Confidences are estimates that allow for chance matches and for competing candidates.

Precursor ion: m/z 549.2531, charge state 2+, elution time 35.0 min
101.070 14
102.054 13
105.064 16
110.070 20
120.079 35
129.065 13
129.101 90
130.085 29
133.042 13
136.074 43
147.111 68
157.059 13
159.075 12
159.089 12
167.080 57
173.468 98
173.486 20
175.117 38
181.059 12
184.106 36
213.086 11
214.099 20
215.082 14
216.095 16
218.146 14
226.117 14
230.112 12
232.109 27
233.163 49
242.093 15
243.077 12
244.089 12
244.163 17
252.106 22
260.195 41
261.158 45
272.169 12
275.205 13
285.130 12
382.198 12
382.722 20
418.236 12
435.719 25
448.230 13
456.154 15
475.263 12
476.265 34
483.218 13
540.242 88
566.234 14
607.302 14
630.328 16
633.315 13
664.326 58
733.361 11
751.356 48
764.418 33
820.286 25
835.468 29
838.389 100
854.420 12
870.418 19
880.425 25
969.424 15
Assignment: QMSSGMSEIK
Chance of being right: 0.99
Modifications: none | Formula: C43H76N12O17S2 | Precursor error: +2.2 ppm | Share of listed intensity explained: 40% | Bonds covered: 8 of 9 | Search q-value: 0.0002 | Order not shown by the fragments: S7-E8
Fragment ions:
147.11 y1 +K
260.20 y2 +I
476.27 y4 +SE
607.30 y5 +M
664.33 y6 +G
751.36 y7 +S
838.39 y8 +S
969.42 y9 +M
129.10 y1-H2O
130.09 y1-NH3
242.09 b2-H2O
243.08 b2-NH3
820.29 b8-H2O
101.07 a1
232.11 a2
540.24 precursor-H2O++
102.05 immonium E

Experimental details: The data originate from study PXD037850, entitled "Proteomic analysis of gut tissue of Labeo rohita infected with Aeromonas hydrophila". Taxon: Labeo rohita. The sample: material: intestine tissue; treatment: vehicle (PBS injection); time: 48 hours post infection. Digestion enzyme: trypsin. Acquired on Orbitrap Fusion with HCD.